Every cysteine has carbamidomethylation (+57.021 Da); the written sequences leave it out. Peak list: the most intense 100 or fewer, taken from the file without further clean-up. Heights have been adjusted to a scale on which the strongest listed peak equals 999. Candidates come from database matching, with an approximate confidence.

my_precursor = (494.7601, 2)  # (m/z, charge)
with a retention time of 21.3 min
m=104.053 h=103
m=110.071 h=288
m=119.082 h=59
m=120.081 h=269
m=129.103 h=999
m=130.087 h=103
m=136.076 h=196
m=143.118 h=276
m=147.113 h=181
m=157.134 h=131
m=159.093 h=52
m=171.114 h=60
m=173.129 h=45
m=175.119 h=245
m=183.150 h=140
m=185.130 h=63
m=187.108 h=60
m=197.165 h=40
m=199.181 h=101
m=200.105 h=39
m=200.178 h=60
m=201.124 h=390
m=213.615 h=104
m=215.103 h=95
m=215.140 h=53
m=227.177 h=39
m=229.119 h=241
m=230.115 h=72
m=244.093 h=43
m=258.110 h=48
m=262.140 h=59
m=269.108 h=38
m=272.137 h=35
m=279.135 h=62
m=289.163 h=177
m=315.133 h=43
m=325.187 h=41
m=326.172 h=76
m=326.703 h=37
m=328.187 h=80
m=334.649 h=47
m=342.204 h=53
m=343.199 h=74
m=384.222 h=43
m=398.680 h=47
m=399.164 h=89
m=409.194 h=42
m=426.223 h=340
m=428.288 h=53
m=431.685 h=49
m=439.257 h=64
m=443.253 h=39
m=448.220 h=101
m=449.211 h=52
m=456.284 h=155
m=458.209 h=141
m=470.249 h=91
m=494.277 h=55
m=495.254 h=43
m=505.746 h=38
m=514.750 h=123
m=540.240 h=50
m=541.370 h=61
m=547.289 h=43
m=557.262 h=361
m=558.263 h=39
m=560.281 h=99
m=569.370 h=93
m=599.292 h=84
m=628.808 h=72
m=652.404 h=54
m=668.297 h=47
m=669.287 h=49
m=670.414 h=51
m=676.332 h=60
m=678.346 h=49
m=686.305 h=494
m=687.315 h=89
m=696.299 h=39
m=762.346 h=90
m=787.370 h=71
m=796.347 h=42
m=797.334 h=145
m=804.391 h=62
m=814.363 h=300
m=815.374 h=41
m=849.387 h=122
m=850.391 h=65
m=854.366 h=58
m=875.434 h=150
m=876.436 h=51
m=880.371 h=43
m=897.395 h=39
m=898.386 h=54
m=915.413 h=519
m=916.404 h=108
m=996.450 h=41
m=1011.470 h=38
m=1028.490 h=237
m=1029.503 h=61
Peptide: IAQEVWDK [90%]
Elemental formula: C45H69N11O14
Monoisotopic mass: 987.5025 Da
Error: +3.1 ppm
Matched intensity: 19%
Bonds covered: 7 of 7
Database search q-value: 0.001
Measured neutral mass: 987.506 Da
Residues the ladder does not order: none
Matched peaks:
- y(1)-H2O, 129.103
- y(1)-NH3, 130.087
- y(1), 147.113
- a(2), 157.134
- immonium W, 159.093
- b(2), 185.130
- y(2), 262.140
- y(3), 448.220
- y(4), 547.289
- y(5), 676.332
- y(6)-NH3, 787.370
- y(6), 804.391
- y(7), 875.434
- y(7) iso1, 876.436
Another precursor seems to contribute: KVDILTQEMHNR (3+, m/z 495.26): y(1) 175.119, y(2) 289.163, b(3) 343.199, y(3) 426.223, b(4) 456.284, y(4) 557.262, b(5) 569.370, b(6) 670.414, y(5) 686.305, y(6) 814.363, y(7) 915.413, y(8) 1028.490

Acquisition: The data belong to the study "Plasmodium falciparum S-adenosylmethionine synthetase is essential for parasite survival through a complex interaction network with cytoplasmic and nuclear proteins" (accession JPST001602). The peptides result from digestion with trypsin. Peptide fragmentation: HCD.